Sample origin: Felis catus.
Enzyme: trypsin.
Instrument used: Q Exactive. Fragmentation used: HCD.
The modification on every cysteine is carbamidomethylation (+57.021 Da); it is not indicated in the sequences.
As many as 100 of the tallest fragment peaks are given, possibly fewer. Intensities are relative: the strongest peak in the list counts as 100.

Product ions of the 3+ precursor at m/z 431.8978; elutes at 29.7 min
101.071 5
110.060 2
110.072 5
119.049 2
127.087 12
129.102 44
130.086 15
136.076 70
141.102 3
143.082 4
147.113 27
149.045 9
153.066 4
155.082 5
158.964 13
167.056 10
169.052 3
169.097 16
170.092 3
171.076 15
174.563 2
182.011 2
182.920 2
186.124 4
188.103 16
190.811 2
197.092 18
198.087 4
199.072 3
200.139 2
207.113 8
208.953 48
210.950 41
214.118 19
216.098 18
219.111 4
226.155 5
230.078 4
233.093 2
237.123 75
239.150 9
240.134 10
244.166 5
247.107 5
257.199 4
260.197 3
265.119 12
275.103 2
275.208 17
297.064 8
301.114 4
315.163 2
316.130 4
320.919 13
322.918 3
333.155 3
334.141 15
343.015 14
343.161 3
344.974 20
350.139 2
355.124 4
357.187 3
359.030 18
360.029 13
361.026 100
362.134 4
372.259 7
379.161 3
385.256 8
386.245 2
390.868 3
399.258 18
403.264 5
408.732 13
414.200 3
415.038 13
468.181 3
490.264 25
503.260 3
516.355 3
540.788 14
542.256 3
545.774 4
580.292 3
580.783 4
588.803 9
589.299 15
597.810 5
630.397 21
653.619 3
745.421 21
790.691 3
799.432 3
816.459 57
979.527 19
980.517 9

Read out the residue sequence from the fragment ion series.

The precursor is at m/z 431.8978, its charge is 3+, and its neutral mass is 1292.672 Da.

Stepping through the y ions from the C-terminus, beginning from water plus a proton (19.018):
y1 147.113: +128.095 = K
y2 275.208: +128.095 = K
y3 403.264: +128.056 = Q
y4 516.355: +113.091 = L/I
y5 630.397: +114.042 = N
y6 745.421: +115.024 = D
y7 816.459: +71.038 = A
y8 979.527: +163.068 = Y
Last y ion to whole peptide (MH+): 314.15 = possibly Q + W

b ladder as read from the N-terminus, with a proton (1.007) as the base:
b2 214.118: +213.111 = possibly G + R, or N + V
b3 315.163: +101.045 = T

These steps get as far as [gap 213.111]TYADNLQKK, leaving the gaps open. L is written for L/I.

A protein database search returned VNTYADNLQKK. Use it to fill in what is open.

213.111: VN, 213.111 by calculation
Total: 1292.672 Da calculated, 1292.672 Da from the precursor.

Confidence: secure, 99%
Fragment annotation: Y immonium = 136.076; y7 = 816.459; y1-H2O = 129.102; y1 = 147.113; y8^2+ = 490.264; y5 = 630.397; y6 = 745.421; y8 = 979.527; b2 = 214.118; b2-NH3 = 197.092; y2 = 275.208; y1-NH3 = 130.086; y10-NH3^2+ = 589.299; y9^2+ = 540.788; y7^2+ = 408.732; y10-H2O^2+ = 588.803; y3-H2O = 385.256; y10^2+ = 597.810; y3 = 403.264; Q immonium = 101.071; int. ADN = 301.114; y2-H2O = 257.199; a2 = 186.124; int. DNL = 343.161; int. NTY = 379.161; int. ADNL = 414.200; y7-NH3 = 799.432; y4 = 516.355; b3 = 315.163